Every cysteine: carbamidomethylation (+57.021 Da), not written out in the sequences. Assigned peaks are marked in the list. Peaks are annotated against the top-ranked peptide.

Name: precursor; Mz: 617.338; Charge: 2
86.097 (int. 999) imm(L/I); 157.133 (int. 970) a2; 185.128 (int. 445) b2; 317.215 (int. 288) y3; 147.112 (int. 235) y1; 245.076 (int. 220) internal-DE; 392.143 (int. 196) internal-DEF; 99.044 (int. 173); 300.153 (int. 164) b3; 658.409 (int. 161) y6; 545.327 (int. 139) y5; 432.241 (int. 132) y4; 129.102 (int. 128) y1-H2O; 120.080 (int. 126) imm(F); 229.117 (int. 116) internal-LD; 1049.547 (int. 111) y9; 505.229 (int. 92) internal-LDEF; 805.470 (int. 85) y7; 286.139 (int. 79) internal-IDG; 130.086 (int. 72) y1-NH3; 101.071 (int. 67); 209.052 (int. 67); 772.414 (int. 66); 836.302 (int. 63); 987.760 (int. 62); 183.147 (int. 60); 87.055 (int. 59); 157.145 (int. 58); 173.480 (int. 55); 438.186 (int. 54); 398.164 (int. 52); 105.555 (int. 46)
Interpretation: ALDEFIIDGIK, probability 99%
Matched intensity: 84%
Bonds covered: 8 of 10
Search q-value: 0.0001
Precursor neutral mass: 1232.661 Da
Stretches of unproven order: A1-L2, G9-I10

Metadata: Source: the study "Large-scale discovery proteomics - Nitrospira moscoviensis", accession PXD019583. The specimen is from Nitrospira moscoviensis. Sample details: run type: fraction series; strain: M-1; genome: NZ_CP011801.1; material: cells; medium: NOB mineral salts medium with nitrite; setting: membrane bioreactor, steady state; extract: soluble protein fraction, high pH reversed-phase fractionated; fraction: high pH fraction 4. Peptides were produced with trypsin as the protease. MS instrument: Q Exactive.